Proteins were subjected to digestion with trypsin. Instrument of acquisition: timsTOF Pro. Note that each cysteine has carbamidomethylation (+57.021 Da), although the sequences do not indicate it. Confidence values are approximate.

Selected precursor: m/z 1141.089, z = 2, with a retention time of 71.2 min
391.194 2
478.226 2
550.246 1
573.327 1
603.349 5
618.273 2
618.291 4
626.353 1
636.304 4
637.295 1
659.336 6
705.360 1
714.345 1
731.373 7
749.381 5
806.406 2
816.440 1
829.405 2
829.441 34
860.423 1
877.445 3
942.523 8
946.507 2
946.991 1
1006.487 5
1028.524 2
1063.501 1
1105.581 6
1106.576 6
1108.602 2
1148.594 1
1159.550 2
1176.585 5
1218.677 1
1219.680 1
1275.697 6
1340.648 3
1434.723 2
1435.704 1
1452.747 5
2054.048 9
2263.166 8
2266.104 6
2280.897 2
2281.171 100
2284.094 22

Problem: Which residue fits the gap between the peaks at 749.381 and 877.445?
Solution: The step is 128.064; glutamine (Q) has residue mass 128.059 and matches it.

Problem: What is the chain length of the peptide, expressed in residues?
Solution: Length: 21 residues.

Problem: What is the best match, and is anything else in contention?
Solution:
1. NIYSGTIQEGIYLPEGGTIQK - 99%

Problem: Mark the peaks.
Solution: 603.349 = y_6, 829.441 = y_8, 942.523 = y_9, 1105.581 = y_10, 1218.677 = y_11, 1275.697 = y_12, 2054.048 = y_19, 391.194 = b_3, 478.226 = b_4, 636.304 = b_6, 749.381 = b_7, 877.445 = b_8, 1006.487 = b_9, 1063.501 = b_10, 1176.585 = b_11, 1452.747 = b_13, 618.291 = b_6-18, 731.373 = b_7-18, 860.423 = b_8-17, 1159.550 = b_11-17, 1434.723 = b_13-18, 1435.704 = b_13-17, 1148.594 = a_11, 2281.171 = prec, 1106.576 = y_10 13C, 1219.680 = y_11 13C